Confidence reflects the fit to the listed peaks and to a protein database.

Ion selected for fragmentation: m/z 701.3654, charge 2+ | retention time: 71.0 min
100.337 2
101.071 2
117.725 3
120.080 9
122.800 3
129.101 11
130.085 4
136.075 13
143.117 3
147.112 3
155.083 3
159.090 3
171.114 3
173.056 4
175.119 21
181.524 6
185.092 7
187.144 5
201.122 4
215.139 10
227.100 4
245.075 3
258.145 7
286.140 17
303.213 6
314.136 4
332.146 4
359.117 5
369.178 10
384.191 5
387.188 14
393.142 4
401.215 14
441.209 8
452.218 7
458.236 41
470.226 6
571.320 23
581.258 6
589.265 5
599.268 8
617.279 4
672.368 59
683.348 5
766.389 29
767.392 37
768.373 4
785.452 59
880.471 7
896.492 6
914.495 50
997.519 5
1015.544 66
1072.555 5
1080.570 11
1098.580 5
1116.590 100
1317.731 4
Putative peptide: DGITTEITLGPER
Probability: 0.99
Modifications: none
Elemental formula: C59H100N16O23
Calculated mass: 1400.7147 Da
Bond coverage: 10 of 12
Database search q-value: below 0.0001
Source protein: Actin like protein ALP1 (ALP1, A0A125YSC1)
Measured neutral mass: 1400.716 Da
Order not shown by the fragments: D1-G2, P11-E12
Interpreted peaks:
* 143.117 = int(GI-CO)
* 155.083 = int(GP)
* 171.114 = int(GI)
* 173.056 = b2
* 175.119 = y1
* 187.144 = int(IT-CO)
* 215.139 = int(IT)
* 258.145 = a3
* 286.140 = b3
* 314.136 = int(TTE-H2O)
* 332.146 = int(TTE)
* 369.178 = b4-H2O
* 384.191 = y3-NH3
* 387.188 = b4
* 401.215 = y3
* 441.209 = y4-NH3
* 458.236 = y4
* 470.226 = b5-H2O
* 571.320 = y5
* 599.268 = b6-H2O
* 617.279 = b6
* 672.368 = y6
* 785.452 = y7
* 896.492 = y8-H2O
* 914.495 = y8
* 1015.544 = y9
* 1116.590 = y10

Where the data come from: Derived from Toxoplasma gondii ME49. Experimental condition: strain: ME49; extract: in-gel tryptic digest. Digestion: trypsin. Instrument | Orbitrap Eclipse.